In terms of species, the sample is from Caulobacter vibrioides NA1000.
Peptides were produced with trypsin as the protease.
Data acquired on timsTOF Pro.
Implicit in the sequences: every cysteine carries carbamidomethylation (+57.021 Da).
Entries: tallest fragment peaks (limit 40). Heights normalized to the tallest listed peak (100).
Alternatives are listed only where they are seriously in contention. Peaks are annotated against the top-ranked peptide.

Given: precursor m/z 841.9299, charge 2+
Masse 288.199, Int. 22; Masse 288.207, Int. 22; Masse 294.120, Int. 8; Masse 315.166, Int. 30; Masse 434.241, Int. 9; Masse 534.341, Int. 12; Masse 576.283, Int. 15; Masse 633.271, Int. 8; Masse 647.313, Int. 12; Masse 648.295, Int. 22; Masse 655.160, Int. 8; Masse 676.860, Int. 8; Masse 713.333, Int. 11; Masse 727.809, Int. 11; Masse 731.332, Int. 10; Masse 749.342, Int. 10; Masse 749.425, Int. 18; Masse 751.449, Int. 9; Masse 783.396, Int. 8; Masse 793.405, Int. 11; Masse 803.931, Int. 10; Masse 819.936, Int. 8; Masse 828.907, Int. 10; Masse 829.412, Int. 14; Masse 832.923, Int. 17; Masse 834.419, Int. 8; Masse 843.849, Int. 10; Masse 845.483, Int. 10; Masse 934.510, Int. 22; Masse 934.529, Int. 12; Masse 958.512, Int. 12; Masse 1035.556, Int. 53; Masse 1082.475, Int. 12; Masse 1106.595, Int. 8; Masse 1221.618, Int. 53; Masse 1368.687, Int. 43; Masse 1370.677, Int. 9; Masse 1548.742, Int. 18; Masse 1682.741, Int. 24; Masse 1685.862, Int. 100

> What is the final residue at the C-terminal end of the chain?
Arginine (R).

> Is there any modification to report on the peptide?
Yes, deamidation on N5.

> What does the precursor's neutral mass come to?
Applying (m/z − 1.00728) × 2 yields 1681.845 Da.

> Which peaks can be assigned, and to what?
y_2 +IR 288.20
y_4 +FV 534.34
y_6 +TN 749.43
y_8 +GQ 934.51
y_9 +T 1035.56
y_10 +A 1106.60
y_11 +N(deam) 1221.62
y_12 +F 1368.69
b_3 +VSQ 315.17
b_6 +FN(deam)A 648.30
b_7 +T 749.34
y_14-H2O^2 783.40
b_7-H2O 731.33
p-H2O^2 832.92

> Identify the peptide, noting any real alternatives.
VSQFN(deam)ATGQTNFVIR (confident, 98%)

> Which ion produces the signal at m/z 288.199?
m/z 288.199 is due to y_2, that is, the last 2 residues (IR), charge 1+.

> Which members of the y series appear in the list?
y2, y4, y6, y8, y9, y10, y11 and y12.